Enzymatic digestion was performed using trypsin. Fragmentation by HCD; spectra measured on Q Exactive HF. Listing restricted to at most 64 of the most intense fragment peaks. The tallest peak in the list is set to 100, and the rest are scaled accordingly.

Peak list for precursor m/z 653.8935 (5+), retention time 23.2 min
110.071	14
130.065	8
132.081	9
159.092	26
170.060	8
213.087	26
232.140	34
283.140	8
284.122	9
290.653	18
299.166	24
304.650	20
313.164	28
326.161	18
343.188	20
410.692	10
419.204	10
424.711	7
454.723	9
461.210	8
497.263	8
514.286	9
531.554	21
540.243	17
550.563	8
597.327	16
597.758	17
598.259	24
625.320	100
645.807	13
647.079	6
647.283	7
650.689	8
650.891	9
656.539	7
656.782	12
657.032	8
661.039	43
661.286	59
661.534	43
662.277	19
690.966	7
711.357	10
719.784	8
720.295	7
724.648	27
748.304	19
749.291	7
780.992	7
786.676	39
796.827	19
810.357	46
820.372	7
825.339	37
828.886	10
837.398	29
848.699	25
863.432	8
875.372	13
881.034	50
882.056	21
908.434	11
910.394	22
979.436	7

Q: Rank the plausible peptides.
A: WRPGQPDAWTNHGLGPGDEDC[Carbamidomethyl]AHLHNDGR
Confidence in the match: confident, 99%
Alternatives: none close

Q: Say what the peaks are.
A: 625.320 is b5+, 810.357 is y22+++, 786.676 is y21+++, 825.339 is y15++, 232.140 is y2+, 837.398 is b7+, 313.164 is b5++, 724.648 is y20+++, 213.087 is internal PD, 159.092 is W immonium, 848.699 is y23+++, 598.259 is y10++ isotope, 910.394 is y17++, 531.554 is y14+++, 343.188 is b2+, 304.650 is b5-NH3++, 748.304 is y13++, 662.277 is y11++, 796.827 is y14++, 326.161 is b2-NH3+, 540.243 is y9++, 597.758 is y10++, 597.327 is a5+, 110.071 is H immonium, 908.434 is b8+, 419.204 is b7++, 828.886 is b15-NH3++, 711.357 is y6+, 410.692 is b7-NH3++, 454.723 is b8++, 284.122 is internal PDA, 719.784 is y12++, 550.563 is y15+++, 497.263 is b4+, 283.140 is internal PGQ, 461.210 is y4+, 690.966 is y19+++, 820.372 is b7-NH3+, 424.711 is y7++

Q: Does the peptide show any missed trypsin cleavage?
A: None were missed.

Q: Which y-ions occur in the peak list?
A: y2, y4, y6, y7, y9, y10, y11, y12, y13, y14, y15, y17, y19, y20, y21, y22 and y23.

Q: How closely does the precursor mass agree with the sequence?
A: The calculated value is m/z 653.8931, and the resulting error is +0.6 ppm.

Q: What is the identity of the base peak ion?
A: m/z 625.320 = b5+; the first 5 residues (WRPGQ), charge 1+.